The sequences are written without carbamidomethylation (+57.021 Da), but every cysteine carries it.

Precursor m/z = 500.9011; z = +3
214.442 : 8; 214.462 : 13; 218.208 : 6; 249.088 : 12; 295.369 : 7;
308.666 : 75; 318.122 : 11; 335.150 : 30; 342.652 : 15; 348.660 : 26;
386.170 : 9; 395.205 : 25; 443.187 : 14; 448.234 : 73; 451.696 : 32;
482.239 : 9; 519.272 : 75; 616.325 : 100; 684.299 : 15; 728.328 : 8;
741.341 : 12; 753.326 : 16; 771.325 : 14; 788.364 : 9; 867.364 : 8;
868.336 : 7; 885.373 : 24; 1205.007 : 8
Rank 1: K[Lactyl]GHSSDSNPAICR
How sure: fairly confident, 90%
Also possible: none close
Formula: C59H97N21O23S
Calculated monoisotopic mass: 1499.6787 Da
Backbone bonds with an ion: 8 of 12
Marked peaks:
- y5(2+), 308.666
- y2-NH3, 318.122
- y2, 335.150
- b6(2+), 342.652
- b7(2+), 386.170
- b3, 395.205
- b8(2+), 443.187
- y3, 448.234
- b4, 482.239
- y4, 519.272
- y5, 616.325
- b6, 684.299
- b7, 771.325
- b8-H2O, 867.364
- b8, 885.373

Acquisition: organism=Homo sapiens. Sample conditions: strain: HepG2; material: cells; health: hepatoblastoma; genotype: wild type; extract: lysine lactylation peptide enrichment (pan anti-Kla). For digestion, trypsin was used. Instrument used: Q Exactive HF. Fragmentation used: HCD.